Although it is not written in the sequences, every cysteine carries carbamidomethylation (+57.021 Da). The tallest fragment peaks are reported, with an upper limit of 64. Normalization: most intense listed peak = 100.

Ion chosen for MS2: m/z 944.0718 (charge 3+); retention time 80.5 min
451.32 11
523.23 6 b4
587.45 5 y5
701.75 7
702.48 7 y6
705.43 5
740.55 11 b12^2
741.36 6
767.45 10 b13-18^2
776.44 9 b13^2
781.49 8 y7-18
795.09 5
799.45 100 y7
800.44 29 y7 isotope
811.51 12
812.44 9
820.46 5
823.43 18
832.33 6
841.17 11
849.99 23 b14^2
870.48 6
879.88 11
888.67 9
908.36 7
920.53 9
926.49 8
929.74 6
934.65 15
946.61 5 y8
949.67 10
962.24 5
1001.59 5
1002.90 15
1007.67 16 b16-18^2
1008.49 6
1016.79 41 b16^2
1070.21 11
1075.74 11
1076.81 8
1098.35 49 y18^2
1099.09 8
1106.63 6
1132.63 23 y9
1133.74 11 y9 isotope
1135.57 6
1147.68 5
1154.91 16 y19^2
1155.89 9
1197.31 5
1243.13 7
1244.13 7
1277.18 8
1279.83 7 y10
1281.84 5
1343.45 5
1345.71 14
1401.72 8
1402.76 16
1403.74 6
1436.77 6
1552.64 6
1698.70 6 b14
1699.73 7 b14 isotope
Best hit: DYDELGNQFDCTAFWFPDNQVVK plus a sodium ion in place of a proton (+21.982 Da), site not determined
Confidence: weak
Alternative assignments: nothing close
Measured neutral mass: 2829.194 Da

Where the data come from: Origin (species): Trypanosoma brucei brucei TREU927. Sample details: strain: TREU927; material: affinity-purified mitoribosomal small subunit assembly intermediate. Digest: trypsin. Recorded on LTQ Orbitrap Elite. Low-resolution MS/MS; allow 0.5 m/z on fragment masses.